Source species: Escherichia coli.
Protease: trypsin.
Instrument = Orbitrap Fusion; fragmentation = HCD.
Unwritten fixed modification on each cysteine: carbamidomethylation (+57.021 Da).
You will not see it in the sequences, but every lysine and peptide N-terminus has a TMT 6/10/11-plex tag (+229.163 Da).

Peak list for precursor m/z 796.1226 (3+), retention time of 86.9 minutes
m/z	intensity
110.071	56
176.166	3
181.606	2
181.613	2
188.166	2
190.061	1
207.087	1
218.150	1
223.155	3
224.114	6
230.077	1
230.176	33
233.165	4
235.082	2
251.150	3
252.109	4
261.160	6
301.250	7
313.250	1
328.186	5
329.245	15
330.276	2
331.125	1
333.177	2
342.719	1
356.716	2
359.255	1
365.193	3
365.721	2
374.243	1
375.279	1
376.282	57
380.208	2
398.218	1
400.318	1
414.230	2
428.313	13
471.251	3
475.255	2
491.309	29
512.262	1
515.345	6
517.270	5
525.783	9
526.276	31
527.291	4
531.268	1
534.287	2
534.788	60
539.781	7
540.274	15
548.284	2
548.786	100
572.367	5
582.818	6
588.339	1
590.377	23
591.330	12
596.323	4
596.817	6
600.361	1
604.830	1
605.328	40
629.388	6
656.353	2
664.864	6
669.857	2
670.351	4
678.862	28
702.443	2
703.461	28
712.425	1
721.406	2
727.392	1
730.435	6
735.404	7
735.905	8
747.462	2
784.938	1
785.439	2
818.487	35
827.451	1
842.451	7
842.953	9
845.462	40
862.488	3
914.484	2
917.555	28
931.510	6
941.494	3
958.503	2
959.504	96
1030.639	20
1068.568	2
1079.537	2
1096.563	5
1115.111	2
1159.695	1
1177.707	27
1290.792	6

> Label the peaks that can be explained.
[(548.79, "b9²⁺"), (959.50, "b8"), (376.28, "y1"), (110.07, "imm(H)"), (845.46, "b7"), (605.33, "b10²⁺"), (818.49, "y5"), (491.31, "y2"), (678.86, "b11²⁺"), (917.56, "y6"), (703.46, "y4"), (1177.71, "y8"), (590.38, "y3"), (1030.64, "y7"), (540.27, "b9-NH3²⁺"), (329.25, "b1"), (428.31, "b2"), (842.95, "b14²⁺ iso1"), (735.91, "b12²⁺ iso1"), (735.40, "b12²⁺"), (539.78, "b9-H2O²⁺"), (301.25, "a1"), (842.45, "b14²⁺"), (596.82, "b10-NH3²⁺"), (1290.79, "y9"), (931.51, "a8"), (515.35, "b3"), (629.39, "b5"), (261.16, "int LF"), (224.11, "int NH-CO"), (730.44, "b6"), (1096.56, "b9"), (572.37, "b4"), (328.19, "int LVD"), (670.35, "b11-NH3²⁺"), (252.11, "int NH"), (233.17, "int LF-CO"), (596.32, "b10-H2O²⁺"), (251.15, "int HL"), (941.49, "b8-H2O"), (223.16, "int HL-CO"), (365.19, "int NHL"), (785.44, "b13²⁺ iso1"), (475.26, "int FLVD"), (1068.57, "a9"), (1079.54, "b9-NH3"), (702.44, "a6"), (669.86, "b11-H2O²⁺"), (827.45, "b7-H2O"), (230.08, "int DN"), (400.32, "a2"), (398.22, "int HLF"), (374.24, "int LFL"), (784.94, "b13²⁺"), (1159.70, "y8-H2O"), (331.13, "int TDN"), (512.26, "int NHLF"), (712.43, "b6-H2O"), (359.26, "y1-NH3")]

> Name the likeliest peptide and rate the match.
VVSGGTDNHLFLVDLVDK
Confidence: confident, 99%

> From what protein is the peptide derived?
Serine hydroxymethyltransferase (glyA, Q8XA55), residues 309 to 326.